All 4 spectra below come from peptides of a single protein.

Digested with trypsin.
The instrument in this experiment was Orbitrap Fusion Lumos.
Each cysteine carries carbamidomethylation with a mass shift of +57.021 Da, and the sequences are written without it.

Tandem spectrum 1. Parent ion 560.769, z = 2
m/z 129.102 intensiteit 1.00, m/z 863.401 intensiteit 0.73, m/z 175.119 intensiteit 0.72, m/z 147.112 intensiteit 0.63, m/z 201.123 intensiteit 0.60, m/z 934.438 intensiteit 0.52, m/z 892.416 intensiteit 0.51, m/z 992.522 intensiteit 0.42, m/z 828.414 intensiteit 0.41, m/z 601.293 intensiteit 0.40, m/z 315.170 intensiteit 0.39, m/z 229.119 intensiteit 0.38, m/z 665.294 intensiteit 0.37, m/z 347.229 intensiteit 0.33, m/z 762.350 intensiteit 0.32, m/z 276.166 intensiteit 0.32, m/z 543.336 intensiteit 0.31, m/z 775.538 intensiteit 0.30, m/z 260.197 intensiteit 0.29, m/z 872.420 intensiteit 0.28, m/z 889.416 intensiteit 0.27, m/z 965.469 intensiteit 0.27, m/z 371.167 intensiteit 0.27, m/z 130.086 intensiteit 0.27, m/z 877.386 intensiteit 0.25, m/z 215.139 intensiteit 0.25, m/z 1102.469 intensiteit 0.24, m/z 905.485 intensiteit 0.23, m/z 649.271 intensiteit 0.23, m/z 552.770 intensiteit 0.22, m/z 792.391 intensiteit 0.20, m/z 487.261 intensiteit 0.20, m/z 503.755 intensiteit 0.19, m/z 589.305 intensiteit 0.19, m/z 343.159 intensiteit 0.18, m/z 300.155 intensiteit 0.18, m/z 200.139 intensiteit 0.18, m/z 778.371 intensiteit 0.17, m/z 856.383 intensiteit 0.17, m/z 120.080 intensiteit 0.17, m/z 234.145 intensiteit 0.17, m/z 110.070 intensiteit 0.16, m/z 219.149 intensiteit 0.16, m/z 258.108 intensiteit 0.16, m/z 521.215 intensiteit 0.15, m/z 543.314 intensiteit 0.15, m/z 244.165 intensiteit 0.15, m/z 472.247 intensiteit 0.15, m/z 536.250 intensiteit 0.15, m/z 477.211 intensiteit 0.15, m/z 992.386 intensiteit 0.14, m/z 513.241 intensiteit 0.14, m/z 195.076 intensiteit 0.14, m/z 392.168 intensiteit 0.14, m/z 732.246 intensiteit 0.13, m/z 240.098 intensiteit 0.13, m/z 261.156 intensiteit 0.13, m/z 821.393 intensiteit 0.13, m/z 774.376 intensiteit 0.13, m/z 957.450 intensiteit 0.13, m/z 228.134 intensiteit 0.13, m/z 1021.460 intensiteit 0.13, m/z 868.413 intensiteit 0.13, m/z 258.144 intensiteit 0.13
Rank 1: VENLEM(+15.99)QNK (confident)
Annotation:
y1: 147.11
y2: 261.16
y4: 536.25
y5: 665.29
y6: 778.37
y7: 892.42
y8: 1021.46
b2: 229.12
b3: 343.16
y1-H2O: 129.10
y1-NH3: 130.09
y4-CH4SO: 472.25
y5-CH4SO: 601.29
a2: 201.12
a3: 315.17

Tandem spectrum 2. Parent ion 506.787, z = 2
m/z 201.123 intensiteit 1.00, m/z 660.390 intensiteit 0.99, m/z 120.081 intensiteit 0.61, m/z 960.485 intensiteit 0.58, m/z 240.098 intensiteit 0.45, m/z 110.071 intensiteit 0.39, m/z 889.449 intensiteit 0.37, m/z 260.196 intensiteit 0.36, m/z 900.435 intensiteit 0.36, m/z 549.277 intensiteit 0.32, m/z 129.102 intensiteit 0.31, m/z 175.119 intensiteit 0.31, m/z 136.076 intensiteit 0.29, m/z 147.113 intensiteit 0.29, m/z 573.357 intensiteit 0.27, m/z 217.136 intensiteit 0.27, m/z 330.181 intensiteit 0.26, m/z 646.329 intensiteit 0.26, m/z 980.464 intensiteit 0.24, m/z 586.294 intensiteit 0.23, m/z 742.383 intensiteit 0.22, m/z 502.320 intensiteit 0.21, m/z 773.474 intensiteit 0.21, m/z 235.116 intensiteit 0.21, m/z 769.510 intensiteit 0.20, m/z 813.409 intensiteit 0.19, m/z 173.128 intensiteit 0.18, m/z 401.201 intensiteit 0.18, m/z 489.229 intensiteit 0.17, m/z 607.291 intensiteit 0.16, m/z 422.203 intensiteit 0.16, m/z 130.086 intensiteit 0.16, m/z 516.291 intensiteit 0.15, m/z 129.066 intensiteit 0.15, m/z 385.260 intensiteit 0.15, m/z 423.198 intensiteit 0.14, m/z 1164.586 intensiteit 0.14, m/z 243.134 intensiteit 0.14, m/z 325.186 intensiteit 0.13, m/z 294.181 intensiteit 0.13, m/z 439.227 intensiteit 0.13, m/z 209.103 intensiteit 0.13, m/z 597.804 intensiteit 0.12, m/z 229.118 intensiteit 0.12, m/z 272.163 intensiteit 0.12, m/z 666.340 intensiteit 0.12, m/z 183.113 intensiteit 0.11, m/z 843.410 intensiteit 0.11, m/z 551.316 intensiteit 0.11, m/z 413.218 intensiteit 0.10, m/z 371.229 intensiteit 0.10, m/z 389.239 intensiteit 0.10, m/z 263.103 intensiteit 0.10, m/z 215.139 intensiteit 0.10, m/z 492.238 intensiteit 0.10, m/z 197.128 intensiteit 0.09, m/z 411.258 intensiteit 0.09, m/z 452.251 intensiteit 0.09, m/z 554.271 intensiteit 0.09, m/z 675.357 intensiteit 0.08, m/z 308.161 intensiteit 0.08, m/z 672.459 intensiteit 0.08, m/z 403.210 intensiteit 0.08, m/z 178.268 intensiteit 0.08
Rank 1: (-17.03)-QQISALELK (confident)
Annotation:
y1: 147.11
y2: 260.20
y3: 389.24
y4: 502.32
y5: 573.36
y6: 660.39
y7: 773.47
b2: 240.10
y1-H2O: 129.10
y1-NH3: 130.09
y3-H2O: 371.23
b4-H2O: 422.20
a3: 325.19
internal SALE: 401.20

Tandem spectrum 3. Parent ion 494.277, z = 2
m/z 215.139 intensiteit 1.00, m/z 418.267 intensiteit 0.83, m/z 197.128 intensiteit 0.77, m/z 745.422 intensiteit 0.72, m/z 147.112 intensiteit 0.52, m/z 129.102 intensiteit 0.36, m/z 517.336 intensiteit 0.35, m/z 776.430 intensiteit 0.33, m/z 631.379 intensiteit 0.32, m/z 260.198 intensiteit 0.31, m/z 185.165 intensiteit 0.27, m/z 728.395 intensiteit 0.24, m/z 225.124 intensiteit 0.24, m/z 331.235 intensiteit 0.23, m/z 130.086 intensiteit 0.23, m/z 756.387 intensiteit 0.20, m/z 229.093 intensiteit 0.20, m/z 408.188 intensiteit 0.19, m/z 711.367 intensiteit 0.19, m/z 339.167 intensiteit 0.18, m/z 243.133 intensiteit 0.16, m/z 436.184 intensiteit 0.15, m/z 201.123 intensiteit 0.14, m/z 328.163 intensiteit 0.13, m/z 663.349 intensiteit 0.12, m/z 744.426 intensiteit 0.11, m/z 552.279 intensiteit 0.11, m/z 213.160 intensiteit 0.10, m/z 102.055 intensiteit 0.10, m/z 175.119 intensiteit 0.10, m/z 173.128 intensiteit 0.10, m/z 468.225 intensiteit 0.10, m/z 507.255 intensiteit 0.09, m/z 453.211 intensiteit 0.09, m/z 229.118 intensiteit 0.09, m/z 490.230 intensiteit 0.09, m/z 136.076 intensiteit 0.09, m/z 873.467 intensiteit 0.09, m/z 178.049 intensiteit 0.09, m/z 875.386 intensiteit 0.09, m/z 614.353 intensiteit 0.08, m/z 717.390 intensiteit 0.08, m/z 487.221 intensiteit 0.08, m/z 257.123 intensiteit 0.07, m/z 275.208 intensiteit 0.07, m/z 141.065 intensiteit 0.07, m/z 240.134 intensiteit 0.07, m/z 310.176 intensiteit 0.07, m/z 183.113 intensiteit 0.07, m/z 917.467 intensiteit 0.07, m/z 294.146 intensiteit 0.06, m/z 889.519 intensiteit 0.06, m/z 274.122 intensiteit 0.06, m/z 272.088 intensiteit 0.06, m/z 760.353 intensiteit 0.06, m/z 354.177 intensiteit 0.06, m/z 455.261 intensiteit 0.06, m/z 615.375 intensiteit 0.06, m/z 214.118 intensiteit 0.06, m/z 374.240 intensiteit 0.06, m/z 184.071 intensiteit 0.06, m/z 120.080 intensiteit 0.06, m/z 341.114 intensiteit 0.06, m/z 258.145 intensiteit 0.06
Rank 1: ELNNVSALK (confident)
Annotation:
y1: 147.11
y2: 260.20
y3: 331.24
y4: 418.27
y5: 517.34
y6: 631.38
y7: 745.42
b2: 243.13
y1-H2O: 129.10
y1-NH3: 130.09
y4-NH3++: 201.12
y6-NH3: 614.35
y7-NH3: 728.40
b2-H2O: 225.12
b3-H2O: 339.17
b4-H2O: 453.21
b5-H2O: 552.28
a1: 102.06
a2: 215.14
internal NV: 214.12
internal NN: 229.09
internal VSA-H2O: 240.13
internal VSA: 258.15
internal NNV: 328.16

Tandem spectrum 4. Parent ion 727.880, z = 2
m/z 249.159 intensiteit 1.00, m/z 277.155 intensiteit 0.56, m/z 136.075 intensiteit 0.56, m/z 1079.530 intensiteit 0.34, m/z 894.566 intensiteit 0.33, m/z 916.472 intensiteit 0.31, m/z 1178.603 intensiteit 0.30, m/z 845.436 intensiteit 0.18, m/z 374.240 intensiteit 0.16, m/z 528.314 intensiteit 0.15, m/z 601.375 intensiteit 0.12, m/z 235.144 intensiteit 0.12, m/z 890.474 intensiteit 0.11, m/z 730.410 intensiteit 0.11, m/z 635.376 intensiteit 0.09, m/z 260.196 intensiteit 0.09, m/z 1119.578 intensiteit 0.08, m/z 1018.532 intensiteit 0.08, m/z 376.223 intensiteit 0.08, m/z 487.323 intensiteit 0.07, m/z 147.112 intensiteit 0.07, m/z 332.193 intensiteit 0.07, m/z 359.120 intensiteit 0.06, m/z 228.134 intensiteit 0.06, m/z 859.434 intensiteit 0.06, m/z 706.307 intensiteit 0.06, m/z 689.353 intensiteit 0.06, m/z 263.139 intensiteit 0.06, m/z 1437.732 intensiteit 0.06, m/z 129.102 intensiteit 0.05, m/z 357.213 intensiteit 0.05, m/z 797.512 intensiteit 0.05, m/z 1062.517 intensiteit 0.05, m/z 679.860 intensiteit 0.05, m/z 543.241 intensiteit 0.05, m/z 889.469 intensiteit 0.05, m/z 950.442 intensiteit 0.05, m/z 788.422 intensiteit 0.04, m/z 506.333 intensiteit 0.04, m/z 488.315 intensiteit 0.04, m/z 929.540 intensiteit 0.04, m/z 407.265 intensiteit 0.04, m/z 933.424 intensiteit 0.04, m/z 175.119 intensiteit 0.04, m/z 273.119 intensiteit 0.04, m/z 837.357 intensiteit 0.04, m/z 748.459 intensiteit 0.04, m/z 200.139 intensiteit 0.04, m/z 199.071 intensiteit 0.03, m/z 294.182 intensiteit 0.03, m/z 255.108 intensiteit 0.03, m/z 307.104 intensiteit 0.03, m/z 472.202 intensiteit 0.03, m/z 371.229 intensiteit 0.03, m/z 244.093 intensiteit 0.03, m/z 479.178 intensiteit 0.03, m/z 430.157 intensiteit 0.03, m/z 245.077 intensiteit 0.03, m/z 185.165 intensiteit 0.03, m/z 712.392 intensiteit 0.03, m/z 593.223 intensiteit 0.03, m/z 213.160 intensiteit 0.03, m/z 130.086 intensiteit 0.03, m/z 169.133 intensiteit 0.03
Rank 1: YIVYADENLNLK (confident)
Annotation:
y1: 147.11
y2: 260.20
y3: 374.24
y4: 487.32
y6: 730.41
y7: 845.44
y8: 916.47
y9: 1079.53
y10: 1178.60
b2: 277.16
b3: 376.22
y1-H2O: 129.10
y1-NH3: 130.09
y3-NH3: 357.21
y6-H2O: 712.39
y9-NH3: 1062.52
a2: 249.16
internal IV-CO: 185.17
internal NL-CO: 200.14
internal IV: 213.16
internal NL: 228.13
internal VY-CO: 235.14
internal EN: 244.09
internal DE: 245.08
internal VY: 263.14
internal DEN: 359.12
internal ADEN: 430.16
internal DENL: 472.20
internal YADE: 479.18
Y immonium: 136.08

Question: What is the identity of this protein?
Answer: Uncharacterized protein (g.37650, A0A1B6GP07, Cuerna arida).

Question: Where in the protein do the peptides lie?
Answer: YIVYADENLNLK (47-58), VENLEMQNK (100-108), ELNNVSALK (173-181), QQISALELK (354-362).

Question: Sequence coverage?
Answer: The peptides cover 39 of the 412 residues, i.e. 9%.